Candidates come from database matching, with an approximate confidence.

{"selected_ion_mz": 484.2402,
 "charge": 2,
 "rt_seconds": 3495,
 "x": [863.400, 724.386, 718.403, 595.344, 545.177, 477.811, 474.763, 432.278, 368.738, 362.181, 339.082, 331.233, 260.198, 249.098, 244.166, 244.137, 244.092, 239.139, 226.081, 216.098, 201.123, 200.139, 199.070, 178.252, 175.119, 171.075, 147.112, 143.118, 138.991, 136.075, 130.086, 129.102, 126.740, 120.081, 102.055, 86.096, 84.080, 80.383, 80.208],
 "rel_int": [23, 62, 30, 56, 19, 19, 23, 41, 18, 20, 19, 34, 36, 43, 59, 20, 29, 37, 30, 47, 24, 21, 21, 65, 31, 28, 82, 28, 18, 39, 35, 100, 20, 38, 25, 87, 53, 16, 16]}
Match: NEEYTALK
Probability: 99%
Chemical formula: C42H66N10O16
Calculated mass: 966.4658 Da
Mass error: +0.0 ppm
Explained intensity: 53%
Bond coverage: 6 of 7
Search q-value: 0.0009
Identified fragments: y1 at 147.112 | y2 at 260.198 | y3 at 331.233 | y4 at 432.278 | y5 at 595.344 | y6 at 724.386 | b2 at 244.092 | y1-H2O at 129.102 | y1-NH3 at 130.086 | b2-H2O at 226.081 | a2 at 216.098 | Imm-K-NH3 at 84.080 | Imm-L/I at 86.096 | Imm-E at 102.055 | Imm-Y at 136.075

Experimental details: The sample: organism: Saccharomyces cerevisiae. For digestion, trypsin was used. Fragmentation used: HCD.